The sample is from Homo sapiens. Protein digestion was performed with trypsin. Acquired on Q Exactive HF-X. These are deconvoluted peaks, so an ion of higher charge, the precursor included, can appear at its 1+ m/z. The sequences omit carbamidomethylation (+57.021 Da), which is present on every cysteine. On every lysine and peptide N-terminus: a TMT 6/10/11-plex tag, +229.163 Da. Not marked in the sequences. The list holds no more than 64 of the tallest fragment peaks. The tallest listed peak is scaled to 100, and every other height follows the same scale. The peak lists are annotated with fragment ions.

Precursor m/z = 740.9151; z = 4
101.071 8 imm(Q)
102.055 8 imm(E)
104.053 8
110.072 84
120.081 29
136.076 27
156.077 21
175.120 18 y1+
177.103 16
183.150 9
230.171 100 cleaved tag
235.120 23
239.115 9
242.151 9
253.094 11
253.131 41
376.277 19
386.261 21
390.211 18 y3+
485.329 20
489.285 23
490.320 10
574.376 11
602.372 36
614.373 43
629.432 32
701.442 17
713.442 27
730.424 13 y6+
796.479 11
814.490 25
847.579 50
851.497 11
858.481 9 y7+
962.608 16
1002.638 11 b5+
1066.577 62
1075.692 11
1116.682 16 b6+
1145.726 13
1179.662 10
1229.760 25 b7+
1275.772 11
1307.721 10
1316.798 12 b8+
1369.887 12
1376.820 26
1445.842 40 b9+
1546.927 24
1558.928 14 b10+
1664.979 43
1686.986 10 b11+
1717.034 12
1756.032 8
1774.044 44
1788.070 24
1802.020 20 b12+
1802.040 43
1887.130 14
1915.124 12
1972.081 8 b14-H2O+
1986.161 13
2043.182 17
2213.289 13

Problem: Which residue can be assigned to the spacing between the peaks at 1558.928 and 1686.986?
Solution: gap=128.058; residue=glutamine (Q); residue mass=128.059

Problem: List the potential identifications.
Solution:
1. SSQLKNLSELQDTSLQQLVSQR 99%

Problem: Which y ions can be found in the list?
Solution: y1, y3, y6 and y7.